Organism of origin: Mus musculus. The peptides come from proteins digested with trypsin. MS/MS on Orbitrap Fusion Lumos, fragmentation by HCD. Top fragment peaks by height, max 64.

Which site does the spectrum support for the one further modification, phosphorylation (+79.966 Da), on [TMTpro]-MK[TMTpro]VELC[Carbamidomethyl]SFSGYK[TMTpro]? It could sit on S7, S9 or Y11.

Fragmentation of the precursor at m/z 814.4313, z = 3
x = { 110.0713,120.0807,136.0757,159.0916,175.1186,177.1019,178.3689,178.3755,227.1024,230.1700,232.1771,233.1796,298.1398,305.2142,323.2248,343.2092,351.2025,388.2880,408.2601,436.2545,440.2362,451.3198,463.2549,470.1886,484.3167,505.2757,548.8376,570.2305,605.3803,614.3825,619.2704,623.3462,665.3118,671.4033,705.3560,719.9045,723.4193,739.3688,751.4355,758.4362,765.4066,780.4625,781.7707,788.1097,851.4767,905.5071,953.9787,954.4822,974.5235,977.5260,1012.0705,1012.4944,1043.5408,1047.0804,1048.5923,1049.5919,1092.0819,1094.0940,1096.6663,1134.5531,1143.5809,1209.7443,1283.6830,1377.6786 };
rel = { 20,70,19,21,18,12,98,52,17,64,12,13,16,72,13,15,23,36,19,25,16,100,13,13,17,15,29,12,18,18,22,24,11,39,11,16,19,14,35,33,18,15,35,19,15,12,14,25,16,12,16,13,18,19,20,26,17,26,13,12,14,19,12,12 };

The answer is S7, corresponding to [TMTpro]-MK[TMTpro]VELC[Carbamidomethyl]S[Phospho]FSGYK[TMTpro]. The assignment to S7 agrees with y4+ at 758.4362 and y5+ at 905.5071, while the assignment to S9 does not. Localization to S7 is in line with y2+ at 614.3825, y3+ at 671.4033 and y4+ at 758.4362; localization to Y11 is not.

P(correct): 99%
What each peak is:
120.0807,Imm-F
136.0757,Imm-Y
305.2142,intact tag
408.2601,a1+
436.2545,b1+
451.3198,y1+
484.3167,b3++
548.8376,b4++
605.3803,b5++
614.3825,y2+
671.4033,y3+
719.9045,b7-H3PO4++
758.4362,y4+
781.7707,precursor-H3PO4+++
905.5071,y5+
974.5235,y6-H3PO4+
1096.6663,b4+
1134.5531,y7-H3PO4+
1209.7443,b5+